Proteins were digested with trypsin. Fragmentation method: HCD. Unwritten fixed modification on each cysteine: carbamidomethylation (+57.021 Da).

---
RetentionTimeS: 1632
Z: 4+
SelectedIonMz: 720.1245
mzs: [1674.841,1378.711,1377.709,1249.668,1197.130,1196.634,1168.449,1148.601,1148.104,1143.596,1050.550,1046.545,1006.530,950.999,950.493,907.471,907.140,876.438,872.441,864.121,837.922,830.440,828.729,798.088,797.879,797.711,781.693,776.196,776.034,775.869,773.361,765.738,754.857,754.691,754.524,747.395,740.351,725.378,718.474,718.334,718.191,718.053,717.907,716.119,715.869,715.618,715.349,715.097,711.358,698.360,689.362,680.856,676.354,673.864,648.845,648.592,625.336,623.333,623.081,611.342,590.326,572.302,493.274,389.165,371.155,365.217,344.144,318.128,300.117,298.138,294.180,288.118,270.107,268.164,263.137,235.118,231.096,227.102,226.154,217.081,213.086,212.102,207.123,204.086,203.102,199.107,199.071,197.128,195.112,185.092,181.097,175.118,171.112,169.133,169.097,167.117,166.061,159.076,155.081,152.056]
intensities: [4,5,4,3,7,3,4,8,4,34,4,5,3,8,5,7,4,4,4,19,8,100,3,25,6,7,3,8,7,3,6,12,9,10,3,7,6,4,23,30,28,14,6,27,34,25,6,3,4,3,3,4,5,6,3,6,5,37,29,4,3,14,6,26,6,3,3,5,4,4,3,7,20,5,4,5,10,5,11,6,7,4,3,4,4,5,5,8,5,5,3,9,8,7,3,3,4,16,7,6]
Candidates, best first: {"ASETPPPVAQPKPEAPHPGLETTLQER": "99%"}
Monoisotopic mass: 2876.4668 Da; Intensity explained: 65%; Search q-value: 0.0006; Measured neutral mass: 2876.469 Da; Stretches of unproven order: A1-S2, P7-Q10, P11-K12, P13-A15, P16-H17, G19-L20, T22-E26
Marked peaks: [(155.081, "int. PG"), (159.076, "b2"), (167.117, "int. PP-CO"), (169.097, "int. AP"), (169.133, "int. PV-CO"), (171.112, "int. VA"), (175.118, "y1"), (181.097, "int. TP-H2O"), (185.092, "int. TT-H2O"), (195.112, "int. PP"), (197.128, "int. PV"), (199.071, "int. SE-H2O"), (199.107, "int. TP"), (203.102, "int. TT"), (207.123, "int. PH-CO"), (213.086, "int. ET-H2O"), (217.081, "int. SE"), (226.154, "int. PK"), (227.102, "int. PE"), (231.096, "int. ET"), (235.118, "int. PH"), (268.164, "int. PVA"), (270.107, "b3-H2O"), (288.118, "b3"), (294.180, "int. PPV"), (298.138, "int. PEA"), (300.117, "int. SET-H2O"), (318.128, "int. SET"), (365.217, "int. PPVA"), (371.155, "b4-H2O"), (389.165, "b4"), (493.274, "int. PPVAQ"), (572.302, "y10++"), (590.326, "int. PPPVAQ"), (689.362, "y12++"), (715.618, "p-H2O++++"), (715.869, "p-NH3++++"), (716.119, "p-NH3++++ isotope"), (747.395, "y6"), (765.738, "y21+++"), (798.088, "y22+++"), (830.440, "y23+++"), (837.922, "y15++"), (864.121, "y24+++"), (876.438, "y7"), (907.140, "y25+++"), (907.471, "y25+++ isotope"), (950.493, "y17++"), (950.999, "y17++ isotope"), (1046.545, "y9"), (1143.596, "y10"), (1148.104, "y21++"), (1148.601, "y21++ isotope"), (1196.634, "y22++"), (1197.130, "y22++ isotope"), (1377.709, "y12"), (1378.711, "y12 isotope"), (1674.841, "y15")]